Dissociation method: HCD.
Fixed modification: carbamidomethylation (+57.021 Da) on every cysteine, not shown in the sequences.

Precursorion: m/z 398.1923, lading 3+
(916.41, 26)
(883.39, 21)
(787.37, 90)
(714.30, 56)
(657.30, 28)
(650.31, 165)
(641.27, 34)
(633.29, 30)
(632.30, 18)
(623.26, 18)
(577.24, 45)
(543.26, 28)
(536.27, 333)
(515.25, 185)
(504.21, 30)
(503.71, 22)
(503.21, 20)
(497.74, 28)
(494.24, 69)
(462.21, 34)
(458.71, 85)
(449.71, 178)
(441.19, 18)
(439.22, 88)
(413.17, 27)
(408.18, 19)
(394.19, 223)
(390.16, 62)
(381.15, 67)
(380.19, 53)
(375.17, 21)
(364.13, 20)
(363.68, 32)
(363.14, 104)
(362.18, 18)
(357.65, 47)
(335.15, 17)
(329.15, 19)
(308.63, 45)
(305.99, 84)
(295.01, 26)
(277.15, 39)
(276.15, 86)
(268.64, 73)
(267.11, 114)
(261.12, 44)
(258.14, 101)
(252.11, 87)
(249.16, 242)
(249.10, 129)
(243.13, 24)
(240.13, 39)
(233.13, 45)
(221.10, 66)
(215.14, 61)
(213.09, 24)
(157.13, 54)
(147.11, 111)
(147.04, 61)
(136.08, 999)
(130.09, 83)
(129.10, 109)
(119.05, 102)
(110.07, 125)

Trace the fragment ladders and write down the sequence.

At charge 3+, a precursor m/z of 398.1923 gives a neutral mass of 1191.555 Da.

y ions read from the C-terminal end; the starting point is water plus a proton (19.018):
y1 147.11: +128.09 = K
y2 276.15: +129.04 = E
y3 439.22: +163.07 = Y
y4 536.27: +97.05 = P
y5 650.31: +114.04 = N
y6 787.37: +137.06 = H
y7 916.41: +129.04 = E
Step from the final y ion to the whole peptide (MH+): 276.15 = perhaps L/I + Y (order unknown)

The b-ion series, read from the N-terminus, with a start of 1.007 (one proton):
b2 277.15: +276.14 = perhaps L/I + Y (order unknown)
b4 543.26: +266.11 = perhaps E + H (order unknown)
b5 657.30: +114.04 = N

Combined: <276.14>EHNPYEK. These steps give only the mass of each gap.

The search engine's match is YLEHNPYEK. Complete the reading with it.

Gap 276.14 -> YL (276.147)
Peptide mass: 1191.556 Da (calculated).

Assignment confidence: 99%
Interpreted peaks: Imm-H 110.07, y1-H2O 129.10, y1-NH3 130.09, Imm-Y 136.08, y1 147.11, int(LE-CO) 215.14, int(PY-CO) 233.13, int(LE) 243.13, int(EH-H2O) 249.10, a2 249.16, int(HN) 252.11, y2-H2O 258.14, int(PY) 261.12, int(EH) 267.11, y4++ 268.64, y2 276.15, b2 277.15, b5++ 329.15, int(LEH-H2O) 362.18, int(EHN-H2O) 363.14, int(NPY) 375.17, int(LEH) 380.19, int(EHN) 381.15, int(PYE) 390.16, y6++ 394.19, y3 439.22, y7-H2O++ 449.71, y7++ 458.71, int(LEHN) 494.24, int(NPYE) 504.21, y8++ 515.25, y4 536.27, b4 543.26, y5-H2O 632.30, y5-NH3 633.29, y5 650.31, b5 657.30, y6 787.37, y7 916.41